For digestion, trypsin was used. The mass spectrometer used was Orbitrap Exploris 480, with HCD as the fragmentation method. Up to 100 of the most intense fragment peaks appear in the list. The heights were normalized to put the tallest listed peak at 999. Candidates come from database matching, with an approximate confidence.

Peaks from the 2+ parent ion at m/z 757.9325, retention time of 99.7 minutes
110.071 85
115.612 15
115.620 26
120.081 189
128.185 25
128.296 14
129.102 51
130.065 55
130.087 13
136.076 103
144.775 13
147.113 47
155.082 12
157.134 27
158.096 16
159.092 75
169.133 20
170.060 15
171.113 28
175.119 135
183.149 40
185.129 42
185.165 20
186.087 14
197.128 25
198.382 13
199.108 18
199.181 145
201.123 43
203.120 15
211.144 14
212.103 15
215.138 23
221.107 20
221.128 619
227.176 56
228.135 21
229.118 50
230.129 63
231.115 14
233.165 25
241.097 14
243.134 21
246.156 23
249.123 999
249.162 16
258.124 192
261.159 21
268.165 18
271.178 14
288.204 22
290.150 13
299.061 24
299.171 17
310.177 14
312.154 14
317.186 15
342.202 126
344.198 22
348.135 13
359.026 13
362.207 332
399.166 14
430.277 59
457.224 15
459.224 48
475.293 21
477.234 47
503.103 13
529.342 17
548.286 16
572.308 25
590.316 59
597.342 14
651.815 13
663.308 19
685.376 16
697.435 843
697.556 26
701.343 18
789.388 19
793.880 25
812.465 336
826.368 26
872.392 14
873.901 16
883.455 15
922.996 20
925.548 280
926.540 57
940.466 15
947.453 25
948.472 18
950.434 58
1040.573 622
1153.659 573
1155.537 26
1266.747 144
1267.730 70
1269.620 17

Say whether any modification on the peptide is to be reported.
No modifications to list.

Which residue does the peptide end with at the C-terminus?
Arginine, symbol R.

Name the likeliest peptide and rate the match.
#1 TFIIDIDPAVALAR (confidence 0.99)

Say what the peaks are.
m/z 249.123: b2+
m/z 697.435: y7+
m/z 1040.573: y10+
m/z 221.128: a2+
m/z 1153.659: y11+
m/z 812.465: y8+
m/z 362.207: b3+
m/z 925.548: y9+
m/z 120.081: F immonium
m/z 199.181: int. II-CO
m/z 1266.747: y12+
m/z 175.119: y1+
m/z 342.202: int. IID
m/z 590.316: b5+
m/z 430.277: y4+
m/z 227.176: int. II
m/z 229.118: int. ID
m/z 201.123: int. ID-CO
m/z 185.129: int. AL
m/z 171.113: int. AV
m/z 157.134: int. AL-CO
m/z 233.165: int. FI-CO
m/z 572.308: b5-H2O+
m/z 246.156: y2+
m/z 344.198: b3-H2O+
m/z 475.293: b4+
m/z 261.159: int. FI
m/z 268.165: int. PAV
m/z 529.342: y5+
m/z 231.115: b2-H2O+

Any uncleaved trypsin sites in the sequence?
None.

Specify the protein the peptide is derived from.
Thymidylate kinase (tmk, A1B3Z2), residues 128 to 141.